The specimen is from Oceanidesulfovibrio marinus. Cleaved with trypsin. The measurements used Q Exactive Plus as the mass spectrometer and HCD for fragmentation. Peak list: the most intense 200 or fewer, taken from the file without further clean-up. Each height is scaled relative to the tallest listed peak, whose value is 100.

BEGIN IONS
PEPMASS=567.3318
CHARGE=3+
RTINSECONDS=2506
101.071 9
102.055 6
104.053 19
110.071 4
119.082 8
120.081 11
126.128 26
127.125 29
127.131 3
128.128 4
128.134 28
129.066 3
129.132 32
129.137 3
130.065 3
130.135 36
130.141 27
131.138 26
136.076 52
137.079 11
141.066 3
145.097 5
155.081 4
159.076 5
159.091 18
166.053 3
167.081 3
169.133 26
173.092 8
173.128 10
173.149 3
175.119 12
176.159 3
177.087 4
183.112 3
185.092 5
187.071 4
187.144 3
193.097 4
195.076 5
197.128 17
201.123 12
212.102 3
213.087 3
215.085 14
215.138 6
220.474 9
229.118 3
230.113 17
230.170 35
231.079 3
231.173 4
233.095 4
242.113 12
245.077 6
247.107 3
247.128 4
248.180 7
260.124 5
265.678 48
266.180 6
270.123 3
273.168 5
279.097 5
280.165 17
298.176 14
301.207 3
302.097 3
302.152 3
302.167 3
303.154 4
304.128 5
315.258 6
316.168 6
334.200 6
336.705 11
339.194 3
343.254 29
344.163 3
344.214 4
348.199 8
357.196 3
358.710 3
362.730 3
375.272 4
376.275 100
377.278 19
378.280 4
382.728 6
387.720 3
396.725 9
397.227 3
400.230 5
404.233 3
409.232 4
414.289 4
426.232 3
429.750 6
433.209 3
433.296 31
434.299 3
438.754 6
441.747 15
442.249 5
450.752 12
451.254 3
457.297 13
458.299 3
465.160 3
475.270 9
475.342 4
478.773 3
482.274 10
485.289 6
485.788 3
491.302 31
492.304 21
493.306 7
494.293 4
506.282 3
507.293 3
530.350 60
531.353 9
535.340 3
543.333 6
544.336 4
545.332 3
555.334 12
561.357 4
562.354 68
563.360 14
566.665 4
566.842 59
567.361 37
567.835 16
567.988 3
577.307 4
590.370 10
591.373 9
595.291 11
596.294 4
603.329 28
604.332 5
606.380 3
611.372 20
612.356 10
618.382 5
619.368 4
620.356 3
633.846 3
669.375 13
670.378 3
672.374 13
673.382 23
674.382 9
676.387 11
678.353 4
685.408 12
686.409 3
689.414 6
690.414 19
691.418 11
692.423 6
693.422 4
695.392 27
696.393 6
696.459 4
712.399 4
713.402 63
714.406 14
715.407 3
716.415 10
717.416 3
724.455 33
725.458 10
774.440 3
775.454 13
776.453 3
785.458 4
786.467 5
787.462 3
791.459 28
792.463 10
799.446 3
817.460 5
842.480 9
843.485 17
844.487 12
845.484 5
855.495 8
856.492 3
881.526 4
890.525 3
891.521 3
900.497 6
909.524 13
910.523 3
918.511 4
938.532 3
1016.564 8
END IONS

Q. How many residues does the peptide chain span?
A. Its length is 11 residues.

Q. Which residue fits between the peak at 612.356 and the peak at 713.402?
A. A difference of 101.046 is observed; it matches threonine (T), residue mass 101.048.

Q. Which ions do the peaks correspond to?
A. 101.071 immonium Q; 126.128 tag reporter; 127.125 tag reporter; 127.131 tag reporter; 128.128 tag reporter; 128.134 tag reporter; 129.132 tag reporter; 129.137 tag reporter; 130.135 tag reporter; 130.141 tag reporter; 131.138 tag reporter; 159.091 immonium W; 230.170 intact tag; 231.173 intact tag isotope; 273.168 y2-NH3²⁺; 280.165 internal TPV-H2O; 298.176 internal TPV; 315.258 a1; 343.254 b1; 376.275 y1; 377.278 y1 isotope; 378.280 y1 2nd isotope; 387.720 y4-NH3²⁺; 426.232 internal PVTQ; 485.289 y6-H2O²⁺; 485.788 y6-H2O²⁺ isotope; 494.293 y6²⁺; 545.332 y2-NH3; 555.334 b3; 562.354 y2; 563.360 y2 isotope; 612.356 b4; 673.382 y3-NH3; 674.382 y3-NH3 isotope; 685.408 a5; 686.409 a5 isotope; 690.414 y3; 695.392 b5-H2O; 696.393 b5-H2O isotope; 713.402 b5; 714.406 b5 isotope; 715.407 b5 2nd isotope; 774.440 y4-NH3; 791.459 y4; 792.463 y4 isotope; 881.526 a7; 890.525 y5; 891.521 b7-H2O; 909.524 b7; 910.523 b7 isotope

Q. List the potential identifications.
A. (tmt)-LPDGTPVTQWK(tmt) (confident, 99%)
Apparently also in the isolation window: (tmt)-ALEELGYTVDK(tmt), charge 3, m/z 565.99; its peaks: 414.289 b2; 491.302 y2; 543.333 b3; 590.370 y3; 672.374 b4; 691.418 y4; 785.458 b5; 842.480 b6